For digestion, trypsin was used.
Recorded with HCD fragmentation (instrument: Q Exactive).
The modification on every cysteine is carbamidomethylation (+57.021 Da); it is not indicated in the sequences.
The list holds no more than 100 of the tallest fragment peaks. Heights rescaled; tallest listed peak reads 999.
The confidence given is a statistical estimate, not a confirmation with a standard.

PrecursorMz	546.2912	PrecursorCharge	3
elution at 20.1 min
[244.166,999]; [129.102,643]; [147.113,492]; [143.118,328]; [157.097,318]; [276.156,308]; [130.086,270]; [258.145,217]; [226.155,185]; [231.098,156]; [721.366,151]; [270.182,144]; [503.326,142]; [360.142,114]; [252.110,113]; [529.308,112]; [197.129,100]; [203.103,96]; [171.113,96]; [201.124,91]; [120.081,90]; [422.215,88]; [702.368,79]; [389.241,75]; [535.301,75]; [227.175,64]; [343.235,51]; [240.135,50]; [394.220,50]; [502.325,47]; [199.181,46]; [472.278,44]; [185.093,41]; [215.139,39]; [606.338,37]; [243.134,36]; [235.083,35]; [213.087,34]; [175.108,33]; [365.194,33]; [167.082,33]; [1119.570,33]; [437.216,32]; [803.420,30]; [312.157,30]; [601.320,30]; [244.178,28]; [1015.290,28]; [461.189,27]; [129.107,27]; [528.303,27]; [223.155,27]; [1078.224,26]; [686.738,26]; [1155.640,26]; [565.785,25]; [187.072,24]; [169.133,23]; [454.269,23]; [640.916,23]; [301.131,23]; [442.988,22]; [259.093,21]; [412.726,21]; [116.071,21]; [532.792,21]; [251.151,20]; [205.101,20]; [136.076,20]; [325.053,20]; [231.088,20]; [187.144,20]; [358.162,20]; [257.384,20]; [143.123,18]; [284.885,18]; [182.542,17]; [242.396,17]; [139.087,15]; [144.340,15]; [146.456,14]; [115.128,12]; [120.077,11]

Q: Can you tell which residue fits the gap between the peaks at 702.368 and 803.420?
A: The peaks are 101.052 apart, matching threonine (T) with residue mass 101.048.

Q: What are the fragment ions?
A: 147.113 is y1+, 244.166 is y2+, 343.235 is y3+, 472.278 is y4+, 601.320 is y5+, 702.368 is y6+, 803.420 is y7+, 171.113 is b2+, 422.215 is b4+, 535.301 is b5+, 606.338 is b6+, 721.366 is b7+, 129.102 is y1-H2O+, 130.086 is y1-NH3+, 226.155 is y2-H2O+, 454.269 is y4-H2O+, 143.118 is a2+, 394.220 is a4+, 358.162 is internal EEV, 360.142 is internal TEE, 365.194 is internal NHL, 437.216 is internal HLAD, 461.189 is internal TTEE

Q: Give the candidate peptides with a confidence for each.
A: AVNHLADLTTEEVPK
Confidence: confident, 99%

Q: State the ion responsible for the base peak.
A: That peak, m/z 244.166, is y2+: the last 2 residues (PK), charge 1+.

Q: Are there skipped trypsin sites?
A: Zero missed sites.

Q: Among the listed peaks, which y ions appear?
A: y1, y2, y3, y4, y5, y6 and y7.

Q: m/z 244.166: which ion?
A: Ion y2+ is the peak at m/z 244.166: the last 2 residues (PK), charge 1+.